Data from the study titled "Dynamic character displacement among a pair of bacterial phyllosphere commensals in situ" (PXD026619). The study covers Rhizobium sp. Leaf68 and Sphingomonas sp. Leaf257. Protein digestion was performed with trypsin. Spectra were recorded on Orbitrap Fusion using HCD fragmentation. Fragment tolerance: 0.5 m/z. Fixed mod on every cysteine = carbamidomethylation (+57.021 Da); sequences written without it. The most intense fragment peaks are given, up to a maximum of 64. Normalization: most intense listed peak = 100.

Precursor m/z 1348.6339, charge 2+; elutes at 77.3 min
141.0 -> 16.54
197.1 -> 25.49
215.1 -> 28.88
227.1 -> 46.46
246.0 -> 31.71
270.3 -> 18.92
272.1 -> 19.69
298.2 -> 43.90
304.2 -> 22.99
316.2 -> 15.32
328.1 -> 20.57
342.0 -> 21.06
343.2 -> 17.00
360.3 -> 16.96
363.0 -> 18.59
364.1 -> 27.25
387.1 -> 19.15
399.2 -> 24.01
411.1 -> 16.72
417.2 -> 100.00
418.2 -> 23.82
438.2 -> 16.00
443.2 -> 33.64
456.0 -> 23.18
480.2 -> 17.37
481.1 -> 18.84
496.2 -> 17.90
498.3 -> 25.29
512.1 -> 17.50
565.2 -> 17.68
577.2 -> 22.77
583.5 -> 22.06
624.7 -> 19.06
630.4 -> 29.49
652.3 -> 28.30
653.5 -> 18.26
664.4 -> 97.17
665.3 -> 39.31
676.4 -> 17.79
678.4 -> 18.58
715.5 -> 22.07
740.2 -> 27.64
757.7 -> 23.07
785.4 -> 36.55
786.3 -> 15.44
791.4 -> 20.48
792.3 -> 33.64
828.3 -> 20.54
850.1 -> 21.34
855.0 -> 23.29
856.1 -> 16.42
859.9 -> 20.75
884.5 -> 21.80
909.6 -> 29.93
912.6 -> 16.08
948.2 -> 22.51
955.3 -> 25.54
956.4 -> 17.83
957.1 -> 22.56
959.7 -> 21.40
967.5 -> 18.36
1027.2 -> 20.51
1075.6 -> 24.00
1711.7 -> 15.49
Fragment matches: {"y2": 246.0, "y3": 360.3, "y5": 577.2, "y6": 664.4, "y7": 792.3, "y8": 955.3, "y16(2+)": 912.6, "y19(2+)": 1027.2, "b3": 316.2, "b8": 785.4, "y3-NH3": 343.2, "b3-H2O": 298.2, "b5-H2O": 496.2, "b10-H2O": 967.5, "b4-H2O or y4-H2O": 399.2, "y4 or b4": 417.2, "y6 13C": 665.3, "b8 13C": 786.3, "y8 13C": 956.4}
Proposed peptide: SDITPEAASILDNAITQYQSCGNAR isolated at M+1 - 35%; alternatively SDITPEAASILDN(deam)AITQYQSCGNAR - 30%; alternatively SDITPEAASILDNAITQYQSCGN(deam)AR - 10%; alternatively SDITPEAASILDNAITQ(deam)YQSCGNAR - 10%; alternatively something else - 15%
Precursor neutral mass: 2695.253 Da (M+1 peak)